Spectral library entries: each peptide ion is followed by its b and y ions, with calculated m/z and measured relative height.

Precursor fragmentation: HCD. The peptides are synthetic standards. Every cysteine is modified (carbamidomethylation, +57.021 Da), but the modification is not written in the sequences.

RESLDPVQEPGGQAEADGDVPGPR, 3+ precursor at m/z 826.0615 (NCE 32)
175.119|1 "y1",
213.627|1 "y4++",
272.172|2 "y2",
286.151|2 "b2",
301.151|1 "b5++",
329.193|3 "y3",
349.677|11 "b6++",
373.183|1 "b3",
399.211|3 "b7++",
426.246|46 "y4",
463.241|3 "b8++",
486.267|6 "b4",
506.738|1 "y10++",
525.314|44 "y5",
527.762|6 "b9++",
542.257|1 "y11++",
601.294|100 "b5",
604.799|1 "b11++",
606.286|1 "y12++",
633.310|1 "b12++",
634.797|1 "y13++",
640.341|3 "y6",
697.363|33 "y7",
698.347|23 "b6",
711.834|44 "y15++",
732.857|4 "b14++",
776.355|1 "y16++",
797.415|41 "b7",
812.390|26 "y8",
832.897|1 "b16++",
840.385|1 "y17++",
883.427|36 "y9",
925.474|28 "b8",
938.445|1 "y19++",
976.435|1 "b19++",
1012.469|28 "y10",
1054.516|65 "b9",
1083.506|29 "y11",
1208.591|3 "b11",
1211.565|3 "y12",
1265.612|4 "b12",
1268.587|4 "y13",
1325.608|6 "y14",
1393.671|2 "b13",
1422.661|24 "y15",
1464.708|1 "b14",
1551.703|3 "y16"

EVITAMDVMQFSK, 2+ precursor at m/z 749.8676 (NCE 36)
147.113|16 "y1",
229.118|100 "b2",
234.145|26 "y2",
342.202|10 "b3",
381.213|54 "y3",
443.250|2 "b4",
509.272|32 "y4",
640.312|50 "y5",
739.381|34 "y6",
854.408|36 "y7",
985.448|39 "y8",
1056.485|33 "y9",
1157.533|34 "y10",
1270.617|9 "y11"

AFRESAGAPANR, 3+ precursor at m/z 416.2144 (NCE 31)
175.119|25 "y1",
229.130|73 "y4++",
289.162|7 "y2",
360.199|32 "y3",
375.214|3 "b3",
444.222|4 "b9++",
457.252|100 "y4",
514.765|4 "y10++",
528.289|3 "y5",
585.310|13 "y6",
588.299|5 "y11++",
591.289|6 "b5",
662.326|6 "b6",
719.347|45 "b7",
790.384|18 "b8"

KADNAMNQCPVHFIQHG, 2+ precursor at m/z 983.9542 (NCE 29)
213.098|100 "y2",
315.166|18 "b3",
341.157|32 "y3",
429.209|8 "b4",
454.241|30 "y4",
500.246|9 "b5",
601.309|43 "y5",
631.287|20 "b6",
683.803|31 "b12++",
738.368|50 "y6",
745.330|21 "b7",
757.337|31 "b13++",
813.879|25 "b14++",
826.875|19 "y14++",
837.437|6 "y7",
873.388|19 "b8",
877.909|41 "b15++",
884.388|22 "y15++",
919.907|13 "y16++",
934.489|55 "y8",
946.438|43 "b16++",
1033.419|24 "b9",
1094.520|26 "y9",
1222.579|6 "y10",
1229.540|18 "b11",
1336.621|23 "y11",
1366.599|14 "b12",
1513.667|6 "b13"

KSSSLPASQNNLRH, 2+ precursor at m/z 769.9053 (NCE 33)
156.077|7 "y1",
216.134|5 "b2",
303.166|4 "b3",
312.178|3 "y2",
390.198|3 "b4",
425.262|2 "y3",
434.723|1 "y7++",
470.241|1 "y8++",
503.282|20 "b5",
518.768|14 "y9++",
539.305|2 "y4",
575.310|2 "y10++",
653.348|5 "y5",
662.342|3 "y12++",
671.372|2 "b7",
692.371|7 "b13++",
705.858|3 "y13++",
758.404|1 "b8",
781.406|4 "y6",
868.438|10 "y7",
939.476|8 "y8",
1036.528|100 "y9",
1149.612|6 "y10",
1236.644|4 "y11",
1323.676|4 "y12",
1383.734|1 "b13",
1410.708|5 "y13"

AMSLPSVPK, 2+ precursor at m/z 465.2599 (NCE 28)
147.113|5 "y1",
203.085|24 "b2",
244.166|45 "y2",
264.163|7 "y5++",
290.117|15 "b3",
320.705|1 "y6++",
343.234|3 "y3",
403.201|1 "b4",
429.741|3 "y8++",
430.266|2 "y4",
527.319|71 "y5",
640.403|12 "y6",
727.435|100 "y7",
858.475|4 "y8"

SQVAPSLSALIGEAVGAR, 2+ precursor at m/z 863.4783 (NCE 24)
175.119|4 "y1",
216.098|54 "b2",
303.178|8 "y3",
315.166|67 "b3",
386.203|61 "b4",
473.283|6 "y5",
659.347|24 "y7",
670.880|42 "y14++",
683.372|5 "b7",
706.399|28 "y15++",
755.933|7 "y16++",
772.431|12 "y8",
885.515|10 "y9",
956.552|11 "y10",
1043.584|25 "y11",
1067.609|7 "b11",
1156.668|6 "y12",
1243.700|9 "y13",
1340.753|100 "y14",
1411.790|21 "y15",
1510.859|7 "y16"

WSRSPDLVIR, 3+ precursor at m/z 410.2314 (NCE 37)
144.605|1 "y2++",
175.119|100 "y1",
194.139|1 "y3++",
274.119|1 "b2",
288.203|66 "y2",
307.656|1 "b5++",
356.721|7 "y6++",
365.169|1 "b6++",
387.271|69 "y3",
400.237|7 "y7++",
430.220|7 "b3",
478.288|7 "y8++",
500.355|84 "y4",
517.252|4 "b4",
521.804|100 "y9++",
614.305|1 "b5",
615.382|23 "y5",
712.435|28 "y6",
729.331|31 "b6",
799.467|29 "y7",
842.416|2 "b7",
941.484|1 "b8"

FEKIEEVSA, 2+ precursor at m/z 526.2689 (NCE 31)
177.087|100 "y2",
277.118|12 "b2",
388.695|6 "b6++",
405.213|5 "b3",
481.745|6 "b8++",
647.325|13 "y6",
647.340|13 "b5",
775.420|11 "y7",
776.383|38 "b6",
875.451|22 "b7"